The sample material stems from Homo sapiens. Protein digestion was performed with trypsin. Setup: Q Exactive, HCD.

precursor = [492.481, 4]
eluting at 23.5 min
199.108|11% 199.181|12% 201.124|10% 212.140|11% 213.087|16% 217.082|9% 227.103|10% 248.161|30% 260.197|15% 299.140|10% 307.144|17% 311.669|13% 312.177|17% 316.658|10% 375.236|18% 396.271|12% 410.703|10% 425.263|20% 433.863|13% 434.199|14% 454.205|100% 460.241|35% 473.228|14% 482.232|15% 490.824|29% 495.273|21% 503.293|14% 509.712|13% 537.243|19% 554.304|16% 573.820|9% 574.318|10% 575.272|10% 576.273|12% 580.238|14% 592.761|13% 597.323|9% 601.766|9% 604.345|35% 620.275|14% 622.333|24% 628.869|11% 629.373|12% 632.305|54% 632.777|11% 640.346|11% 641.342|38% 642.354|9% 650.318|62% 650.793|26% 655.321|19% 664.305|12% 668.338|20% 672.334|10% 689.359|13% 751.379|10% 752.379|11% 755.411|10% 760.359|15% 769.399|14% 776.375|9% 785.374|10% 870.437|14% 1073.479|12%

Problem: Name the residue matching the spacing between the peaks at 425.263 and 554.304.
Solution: gap=129.041; residue=glutamate (E); residue mass=129.043

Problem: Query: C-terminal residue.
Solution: That is arginine (R).

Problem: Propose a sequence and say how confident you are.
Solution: EDARPVPQ[Deamidated]GSC[Carbamidomethyl]QSELHR
P(correct): 95%
Other contenders: none close

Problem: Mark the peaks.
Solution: [(217.08, "a2"), (312.18, "y2"), (425.26, "y3"), (433.86, "y11^3+"), (434.20, "y11^3+ iso1"), (454.21, "b4-18"), (537.24, "y9^2+"), (554.30, "y4"), (592.76, "y10-18^2+"), (601.77, "y10^2+"), (640.35, "a6"), (641.34, "y5"), (668.34, "b6"), (751.38, "y6-18"), (769.40, "y6"), (1073.48, "y9")]

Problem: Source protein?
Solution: Insulin-like growth factor-binding protein 4 (IGFBP4, P22692), residues 164 to 180.

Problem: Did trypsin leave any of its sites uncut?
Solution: No missed sites.

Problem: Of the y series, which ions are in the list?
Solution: y2, y3, y4, y5, y6, y9, y10 and y11.

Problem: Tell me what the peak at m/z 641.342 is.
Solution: m/z 641.342 is y5: the last 5 residues (SELHR), charge 1+.